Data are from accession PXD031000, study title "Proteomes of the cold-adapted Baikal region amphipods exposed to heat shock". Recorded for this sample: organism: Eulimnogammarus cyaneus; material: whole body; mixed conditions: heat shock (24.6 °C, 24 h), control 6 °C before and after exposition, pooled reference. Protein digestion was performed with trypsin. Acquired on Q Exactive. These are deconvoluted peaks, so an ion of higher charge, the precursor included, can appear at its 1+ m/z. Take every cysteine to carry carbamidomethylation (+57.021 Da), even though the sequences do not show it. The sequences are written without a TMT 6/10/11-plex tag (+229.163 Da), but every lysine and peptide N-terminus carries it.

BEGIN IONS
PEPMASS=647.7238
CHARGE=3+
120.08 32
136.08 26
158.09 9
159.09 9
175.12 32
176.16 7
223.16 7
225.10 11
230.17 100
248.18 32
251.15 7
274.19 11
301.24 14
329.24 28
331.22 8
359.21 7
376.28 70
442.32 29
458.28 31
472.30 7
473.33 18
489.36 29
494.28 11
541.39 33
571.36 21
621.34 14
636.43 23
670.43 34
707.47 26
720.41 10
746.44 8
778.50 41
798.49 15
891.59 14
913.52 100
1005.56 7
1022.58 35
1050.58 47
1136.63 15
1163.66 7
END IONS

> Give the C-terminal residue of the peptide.
Lysine, symbol K.

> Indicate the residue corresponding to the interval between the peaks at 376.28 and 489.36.
For a gap of 113.08, the match is leucine or isoleucine (L/I), with residue mass 113.08.

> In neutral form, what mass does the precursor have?
1940.150 Da, found by subtracting 1.00728 from the m/z and multiplying the difference by 3.

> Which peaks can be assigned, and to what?
376.28	y1
489.36	y2
636.43	y3
707.47	y4
778.50	y5
891.59	y6
329.24	b1
442.32	b2
541.39	b3
670.43	b4
798.49	b5
913.52	b6
1050.58	b7
1163.66	b8
301.24	a1
1022.58	a7
223.16	int. HL-CO
251.15	int. HL
120.08	imm F
230.17	cleaved tag

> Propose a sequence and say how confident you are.
VLVEQDHLAAFLK
Confidence in the match: 0.99

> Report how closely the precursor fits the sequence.
Compared with the calculated m/z (647.7240), the error amounts to -0.3 ppm.

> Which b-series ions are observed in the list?
b1, b2, b3, b4, b5, b6, b7 and b8.